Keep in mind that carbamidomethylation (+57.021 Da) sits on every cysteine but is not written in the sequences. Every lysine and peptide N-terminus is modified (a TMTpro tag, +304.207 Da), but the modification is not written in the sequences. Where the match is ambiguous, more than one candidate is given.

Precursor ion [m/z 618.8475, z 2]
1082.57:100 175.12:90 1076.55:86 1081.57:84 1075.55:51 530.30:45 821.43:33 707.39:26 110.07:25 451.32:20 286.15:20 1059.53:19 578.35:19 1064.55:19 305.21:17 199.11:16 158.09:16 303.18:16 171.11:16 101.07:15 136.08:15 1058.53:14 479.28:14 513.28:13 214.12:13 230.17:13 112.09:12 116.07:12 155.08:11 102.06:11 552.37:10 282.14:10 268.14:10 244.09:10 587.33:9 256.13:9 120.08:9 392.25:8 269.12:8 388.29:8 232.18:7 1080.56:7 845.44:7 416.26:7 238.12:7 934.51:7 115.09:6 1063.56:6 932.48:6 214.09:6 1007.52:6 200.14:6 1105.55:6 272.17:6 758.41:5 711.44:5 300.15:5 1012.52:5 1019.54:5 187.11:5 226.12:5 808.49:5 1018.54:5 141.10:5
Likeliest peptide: SSVENIQR - confident, 99%
PTMs: only the fixed ones
Elemental formula: C45[13C]7H90N14[15N]2O18
Calculated mass: 1235.6795 Da
Precursor error: +0.8 ppm
Share of listed intensity explained: 35%
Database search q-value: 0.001
Taxon: Homo sapiens
Specificity: one end was not made by the enzyme
Order taken from the database: none
Ion assignments: 101.07 [imm. Q], 102.06 [imm. E], 112.09 [imm. R-NH3], 158.09 [y1-NH3], 175.12 [y1], 286.15 [y2-NH3], 303.18 [y2], 305.21 [cleaved tag], 392.25 [b1], 416.26 [y3], 479.28 [b2], 513.28 [y4-NH3], 530.30 [y4], 578.35 [b3], 707.39 [b4], 758.41 [y6], 821.43 [b5], 845.44 [y7], 934.51 [b6]

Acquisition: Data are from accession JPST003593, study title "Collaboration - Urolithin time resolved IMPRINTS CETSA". Organism of origin: Homo sapiens. Conditions of this sample: strain: HEK293; material: cells; fraction: 2. The peptides result from digestion with trypsin. The measurements used Q Exactive as the mass spectrometer and HCD for fragmentation.